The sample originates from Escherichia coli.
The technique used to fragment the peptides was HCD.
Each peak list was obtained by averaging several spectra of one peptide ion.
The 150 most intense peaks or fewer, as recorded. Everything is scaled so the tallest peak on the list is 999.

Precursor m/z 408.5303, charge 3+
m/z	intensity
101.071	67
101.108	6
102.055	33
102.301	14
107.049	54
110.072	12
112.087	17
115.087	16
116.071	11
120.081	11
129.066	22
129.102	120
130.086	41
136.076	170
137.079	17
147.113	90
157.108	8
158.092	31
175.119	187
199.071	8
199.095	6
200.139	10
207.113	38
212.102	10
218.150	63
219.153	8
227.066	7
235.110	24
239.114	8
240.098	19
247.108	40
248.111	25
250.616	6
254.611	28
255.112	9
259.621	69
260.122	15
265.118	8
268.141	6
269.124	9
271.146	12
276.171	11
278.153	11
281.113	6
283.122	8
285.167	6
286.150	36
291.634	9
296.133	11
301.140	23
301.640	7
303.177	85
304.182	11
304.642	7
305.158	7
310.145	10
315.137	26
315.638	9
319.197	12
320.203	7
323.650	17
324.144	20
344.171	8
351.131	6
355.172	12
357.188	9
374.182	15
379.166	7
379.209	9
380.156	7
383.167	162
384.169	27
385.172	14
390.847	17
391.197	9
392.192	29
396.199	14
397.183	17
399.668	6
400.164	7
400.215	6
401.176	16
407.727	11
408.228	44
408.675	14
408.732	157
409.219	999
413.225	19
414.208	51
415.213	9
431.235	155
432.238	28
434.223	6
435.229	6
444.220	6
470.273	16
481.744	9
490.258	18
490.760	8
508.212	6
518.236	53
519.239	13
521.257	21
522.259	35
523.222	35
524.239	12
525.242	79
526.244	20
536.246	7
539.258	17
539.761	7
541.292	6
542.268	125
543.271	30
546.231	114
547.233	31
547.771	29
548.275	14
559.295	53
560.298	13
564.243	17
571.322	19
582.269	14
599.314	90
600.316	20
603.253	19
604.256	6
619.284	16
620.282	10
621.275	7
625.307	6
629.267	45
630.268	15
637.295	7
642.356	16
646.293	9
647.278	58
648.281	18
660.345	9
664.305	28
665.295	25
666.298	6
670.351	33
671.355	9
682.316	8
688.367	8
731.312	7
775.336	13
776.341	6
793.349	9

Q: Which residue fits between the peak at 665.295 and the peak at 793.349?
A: Observed difference: 128.054. Matching residue: glutamine (Q). Residue mass: 128.059.

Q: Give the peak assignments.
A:
m/z 175.119: y1 +R
m/z 303.177: y2 +Q
m/z 431.235: y3 +Q
m/z 559.295: y4 +Q
m/z 660.345: y5 +T
m/z 490.258: y7^2 +RY
m/z 547.771: y8^2 +D
m/z 401.176: b3 +EDR
m/z 564.243: b4 +Y
m/z 665.295: b5 +T
m/z 793.349: b6 +Q
m/z 397.183: b6^2
m/z 525.242: b8^2 +QQ
m/z 157.108: y1-18
m/z 158.092: y1-17
m/z 285.167: y2-18
m/z 286.150: y2-17
m/z 413.225: y3-18
m/z 414.208: y3-17
m/z 541.292: y4-18
m/z 542.268: y4-17
m/z 481.744: y7-17^2
m/z 539.258: y8-17^2
m/z 227.066: b2-18
m/z 383.167: b3-18
m/z 546.231: b4-18
m/z 647.278: b5-18
m/z 324.144: b5-18^2
m/z 775.336: b6-18
m/z 102.055: a1
m/z 536.246: a4
m/z 637.295: a5
m/z 247.108: internal YT-18
m/z 265.118: internal YT
m/z 101.071: imm(Q)
m/z 112.087: imm(R-17)
m/z 136.076: imm(Y)
m/z 137.079: imm(Y) isotope
m/z 304.182: y2 isotope
m/z 384.169: b3-18 isotope
m/z 385.172: b3-18 2nd isotope
m/z 415.213: y3-17 isotope
m/z 432.238: y3 isotope
m/z 490.760: y7^2 isotope
m/z 539.761: y8-17^2 isotope
m/z 543.271: y4-17 isotope
m/z 547.233: b4-18 isotope
m/z 548.275: y8^2 isotope
m/z 560.298: y4 isotope
m/z 648.281: b5-18 isotope
m/z 666.298: b5 isotope
m/z 776.341: b6-18 isotope

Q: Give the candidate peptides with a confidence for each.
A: EDRYTQQQR
Est. probability: 99%